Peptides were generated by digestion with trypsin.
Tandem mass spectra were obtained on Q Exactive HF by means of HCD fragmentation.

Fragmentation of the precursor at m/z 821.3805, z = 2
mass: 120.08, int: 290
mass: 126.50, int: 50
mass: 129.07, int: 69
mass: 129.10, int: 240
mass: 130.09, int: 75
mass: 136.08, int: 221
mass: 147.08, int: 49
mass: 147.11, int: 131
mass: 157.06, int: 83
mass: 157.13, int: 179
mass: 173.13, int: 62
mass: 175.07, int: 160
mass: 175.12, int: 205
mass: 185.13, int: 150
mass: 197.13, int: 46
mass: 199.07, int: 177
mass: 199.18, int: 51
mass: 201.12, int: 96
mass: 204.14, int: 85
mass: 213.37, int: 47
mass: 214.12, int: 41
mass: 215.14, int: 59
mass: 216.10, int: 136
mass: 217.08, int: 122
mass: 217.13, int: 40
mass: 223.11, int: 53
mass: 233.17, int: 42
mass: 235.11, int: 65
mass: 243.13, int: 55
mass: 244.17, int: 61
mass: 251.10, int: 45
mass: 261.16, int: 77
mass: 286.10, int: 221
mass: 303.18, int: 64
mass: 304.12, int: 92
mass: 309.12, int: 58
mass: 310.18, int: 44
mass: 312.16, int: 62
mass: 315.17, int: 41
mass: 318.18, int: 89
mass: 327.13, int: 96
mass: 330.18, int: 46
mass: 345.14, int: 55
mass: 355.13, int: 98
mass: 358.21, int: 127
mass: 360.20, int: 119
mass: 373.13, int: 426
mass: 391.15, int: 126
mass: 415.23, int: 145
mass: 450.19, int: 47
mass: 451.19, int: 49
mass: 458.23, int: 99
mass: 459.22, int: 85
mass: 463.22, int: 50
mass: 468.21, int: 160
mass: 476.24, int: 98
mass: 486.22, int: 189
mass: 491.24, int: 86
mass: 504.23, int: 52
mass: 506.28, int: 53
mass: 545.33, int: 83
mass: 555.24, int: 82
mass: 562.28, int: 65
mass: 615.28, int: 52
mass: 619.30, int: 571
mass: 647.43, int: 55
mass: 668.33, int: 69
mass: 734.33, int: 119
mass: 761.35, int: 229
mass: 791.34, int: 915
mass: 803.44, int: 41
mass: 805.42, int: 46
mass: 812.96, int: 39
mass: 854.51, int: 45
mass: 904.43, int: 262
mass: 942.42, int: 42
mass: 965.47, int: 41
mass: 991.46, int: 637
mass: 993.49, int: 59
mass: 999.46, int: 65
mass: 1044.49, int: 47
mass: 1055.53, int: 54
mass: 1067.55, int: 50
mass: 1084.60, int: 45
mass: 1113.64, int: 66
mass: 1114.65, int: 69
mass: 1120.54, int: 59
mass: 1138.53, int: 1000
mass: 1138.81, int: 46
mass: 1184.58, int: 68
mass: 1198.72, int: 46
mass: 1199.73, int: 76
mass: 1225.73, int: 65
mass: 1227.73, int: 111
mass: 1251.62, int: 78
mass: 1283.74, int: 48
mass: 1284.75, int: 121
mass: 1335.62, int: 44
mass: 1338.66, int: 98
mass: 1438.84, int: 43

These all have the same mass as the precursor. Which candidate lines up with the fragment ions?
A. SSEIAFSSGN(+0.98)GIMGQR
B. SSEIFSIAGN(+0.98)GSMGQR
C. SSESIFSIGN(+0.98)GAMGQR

C (SSESIFSIGN(+0.98)GAMGQR).

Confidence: 85%
Not ruled out: SSESLFSIGN(+0.98)GAMGQR [15%]
Interpreted peaks, taking the likeliest candidate: y1 175.12, y2 303.18, y3 360.20, y4 491.24, y5 562.28, y6 619.30, y7 734.33, y8 791.34, y9 904.43, y10 991.46, y11 1138.53, y12 1251.62, y13 1338.66, b2 175.07, b3 304.12, b4 391.15, b5 504.23, y11-H2O 1120.54, b2-H2O 157.06, b3-H2O 286.10, b4-H2O 373.13, b5-H2O 486.22, a2 147.08, a5 476.24, int GA 129.07, int SI-CO 173.13, int SE-H2O 199.07, int SI 201.12, int SE 217.08, int FS 235.11, F immonium 120.08